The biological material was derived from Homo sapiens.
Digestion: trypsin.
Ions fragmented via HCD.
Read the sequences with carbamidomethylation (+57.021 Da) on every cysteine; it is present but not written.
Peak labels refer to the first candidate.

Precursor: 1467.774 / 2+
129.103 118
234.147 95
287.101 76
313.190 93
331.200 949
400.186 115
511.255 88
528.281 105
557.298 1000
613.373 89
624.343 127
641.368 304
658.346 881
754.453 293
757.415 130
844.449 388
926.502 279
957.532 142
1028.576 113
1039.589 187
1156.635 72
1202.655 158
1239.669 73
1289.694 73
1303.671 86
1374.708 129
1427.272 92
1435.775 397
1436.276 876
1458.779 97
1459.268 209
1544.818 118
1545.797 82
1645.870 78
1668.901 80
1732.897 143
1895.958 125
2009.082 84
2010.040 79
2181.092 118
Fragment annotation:
* 234.147 = y2 +SK
* 331.200 = y3 +P
* 557.298 = y5 +PE
* 658.346 = y6 +T
* 757.415 = y7 +V
* 844.449 = y8 +S
* 957.532 = y9 +L
* 1028.576 = y10 +A
* 1156.635 = y11 +Q
* 1303.671 = y12 +M(+15.99)
* 1374.708 = y13 +A
* 1544.818 = y15 +GL
* 1645.870 = y16 +T
* 1732.897 = y17 +S
* 1895.958 = y18 +Y
* 2181.092 = y21 +GDI
* 528.281 = b5
* 641.368 = b6 +I
* 754.453 = b7 +I
* 926.502 = b9 +GD
* 1039.589 = b10 +I
* 1202.655 = b11 +Y
* 1289.694 = b12 +S
* 129.103 = y1-H2O
* 313.190 = y3-H2O
* 1239.669 = y12-CH4SO
* 1668.901 = y17-CH4SO
* 511.255 = b5-NH3
* 624.343 = b6-NH3
* 613.373 = a6
* 1435.775 = parent-CH4SO 2+
* 1458.779 = parent-H2O 2+
* 1459.268 = parent-NH3 2+
* 287.101 = int(DNG)
* 400.186 = int(DNGI)
* 1436.276 = parent-CH4SO 2+ iso1
Likeliest peptide: IKDNGIIGDIYSTGLAM(+15.99)QALSVTPEPSK
Chance of being right: 0.99
Runners-up: none in contention
Backbone bonds with an ion: 19 of 27
Protein: Cobalamin binding intrinsic factor (CBLIF, P27352)
Location: 214-241
Precursor neutral mass: 2933.533 Da
Residues whose order the peaks leave open: I1-G5, G8-D9, G14-L15, P24-E25, S27-K28